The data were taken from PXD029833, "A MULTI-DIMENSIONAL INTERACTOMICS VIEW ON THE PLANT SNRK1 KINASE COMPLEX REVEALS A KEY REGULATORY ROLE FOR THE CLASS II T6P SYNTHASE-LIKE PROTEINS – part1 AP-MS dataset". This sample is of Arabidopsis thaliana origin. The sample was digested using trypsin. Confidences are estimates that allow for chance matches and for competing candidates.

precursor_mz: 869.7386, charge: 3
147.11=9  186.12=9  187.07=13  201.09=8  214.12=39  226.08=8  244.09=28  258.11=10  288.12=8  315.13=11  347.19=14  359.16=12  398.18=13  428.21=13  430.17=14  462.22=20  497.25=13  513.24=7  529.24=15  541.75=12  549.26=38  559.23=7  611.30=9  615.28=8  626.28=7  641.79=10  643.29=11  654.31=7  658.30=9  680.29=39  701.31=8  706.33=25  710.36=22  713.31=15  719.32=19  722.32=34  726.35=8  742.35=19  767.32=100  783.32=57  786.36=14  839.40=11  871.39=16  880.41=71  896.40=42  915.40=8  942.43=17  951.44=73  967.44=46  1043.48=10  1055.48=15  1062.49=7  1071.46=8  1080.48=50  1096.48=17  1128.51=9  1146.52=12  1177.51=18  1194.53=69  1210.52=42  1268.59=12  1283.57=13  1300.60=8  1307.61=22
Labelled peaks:
  147.11 y1
  347.19 y3
  462.22 y4
  549.26 y5
  680.29 y6
  767.32 y7
  880.41 y8
  951.44 y9
  1080.48 y10
  1194.53 y11
  1307.61 y12
  654.31 y12^2+
  214.12 b2
  529.24 b4
  643.29 b5
  742.35 b6
  871.39 b7
  942.43 b8
  1043.48 b9
  1177.51 y11-NH3
  1283.57 b12-NH3
  186.12 a2
  187.07 internal-GE
  201.09 internal-EA
  226.08 internal-NE-H2O
  244.09 internal-NE
  258.11 internal-GEA
  288.12 internal-TGE
  315.13 internal-NEA
  359.16 internal-EATG
  428.21 internal-EALN
  430.17 internal-NPW[+31.9898]
Putative peptide: VNPW[+31.9898]NVEATGEALNEALSMSDAEK - good, 85%; alternatively something unlisted - speculative, 15%
Modified residues: dioxidation on W4 | Calculated monoisotopic mass: 2606.1806 Da | Error: +5.1 ppm | Source protein: Probable alpha,alpha-trehalose-phosphate synthase [UDP-forming] 7 (TPS7, Q9LMI0) | Organism: Arabidopsis thaliana